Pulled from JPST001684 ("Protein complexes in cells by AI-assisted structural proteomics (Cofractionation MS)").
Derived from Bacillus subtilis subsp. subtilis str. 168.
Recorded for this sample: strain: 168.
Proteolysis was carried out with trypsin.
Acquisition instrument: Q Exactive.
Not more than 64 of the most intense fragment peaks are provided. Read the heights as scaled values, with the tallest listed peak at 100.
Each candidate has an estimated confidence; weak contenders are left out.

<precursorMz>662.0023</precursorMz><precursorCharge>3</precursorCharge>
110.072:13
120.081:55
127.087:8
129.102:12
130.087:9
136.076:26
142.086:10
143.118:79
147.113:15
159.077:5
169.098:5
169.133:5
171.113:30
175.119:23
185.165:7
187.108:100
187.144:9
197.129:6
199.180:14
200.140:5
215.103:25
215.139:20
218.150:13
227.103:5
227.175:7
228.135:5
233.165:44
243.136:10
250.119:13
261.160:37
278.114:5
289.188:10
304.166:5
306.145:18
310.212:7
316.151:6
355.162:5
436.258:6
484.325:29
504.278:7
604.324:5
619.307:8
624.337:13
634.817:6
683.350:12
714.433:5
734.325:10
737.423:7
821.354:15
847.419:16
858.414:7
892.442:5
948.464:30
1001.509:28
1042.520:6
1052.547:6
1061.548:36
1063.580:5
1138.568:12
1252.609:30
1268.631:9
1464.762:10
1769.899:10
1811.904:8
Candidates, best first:
#1 DVTGFVLGGHGDDMVPLVR, very strong, 99%
Mods: none; Chemical formula: C87H138N24O27S; Backbone bonds with an ion: 10 of 18; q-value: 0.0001; Taxon: Bacillus subtilis; Order not shown by the fragments: D1-V2, G4-F5, G11-D13, M14-V15, P16-V18
Explained peaks:
110.072	imm. H
120.081	imm. F
175.119	y1
187.108	a2
215.103	b2
228.135	int LGG
304.166	int GFV
306.145	int TGF
310.212	int VPL
316.151	b3
355.162	b4-H2O
484.325	y4
619.307	b6
683.350	y13^2
714.433	y6
1001.509	y9
1138.568	y10
1252.609	y12
1464.762	y14
1769.899	y17